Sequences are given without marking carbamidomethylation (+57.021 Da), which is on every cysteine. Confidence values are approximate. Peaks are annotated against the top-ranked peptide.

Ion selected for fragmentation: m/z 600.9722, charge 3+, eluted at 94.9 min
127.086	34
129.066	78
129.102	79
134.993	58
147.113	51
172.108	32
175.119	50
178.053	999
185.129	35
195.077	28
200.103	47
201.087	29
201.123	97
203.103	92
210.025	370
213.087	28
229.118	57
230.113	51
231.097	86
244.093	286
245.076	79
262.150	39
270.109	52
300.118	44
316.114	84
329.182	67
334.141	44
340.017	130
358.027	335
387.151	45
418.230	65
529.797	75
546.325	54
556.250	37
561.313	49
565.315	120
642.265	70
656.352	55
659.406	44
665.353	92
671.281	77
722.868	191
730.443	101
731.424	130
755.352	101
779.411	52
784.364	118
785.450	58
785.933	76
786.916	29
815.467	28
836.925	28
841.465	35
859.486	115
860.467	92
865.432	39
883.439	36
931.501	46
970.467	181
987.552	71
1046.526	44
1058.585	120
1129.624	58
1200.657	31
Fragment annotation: y1 = 147.11, y4 = 418.23, y5 = 546.33, y6 = 659.41, y7 = 730.44, y8 = 859.49, y9 = 987.55, y10 = 1058.59, y10(2+) = 529.80, y11 = 1129.62, y11(2+) = 565.32, y12 = 1200.66, y13(2+) = 665.35, y14(2+) = 722.87, y15(2+) = 779.41, y16(2+) = 836.93, y17(2+) = 865.43, b2 = 129.07, b3 = 244.09, y1-H2O = 129.10, y3-H2O = 329.18, y13-H2O(2+) = 656.35, internal-DEA = 316.11, internal-DEAA = 387.15
Putative peptide: AGDLDEAAAQEALKAAEK (secure)
Precursor error: +2.6 ppm
Intensity explained: 33%
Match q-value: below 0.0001
From protein: ATP synthase epsilon chain (atpC, Q9HT21)
Protein's organism: Pseudomonas aeruginosa
Observed mass: 1799.895 Da
Residues the ladder does not order: A15-E17

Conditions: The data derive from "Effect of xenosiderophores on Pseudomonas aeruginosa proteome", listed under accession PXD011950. The sample comes from Pseudomonas aeruginosa PAO1. Sample conditions: strain: PAO1; material: cell lysate; medium: iron-starvation medium. Peptides were generated by digestion with trypsin. Tandem mass spectra were obtained on Q Exactive.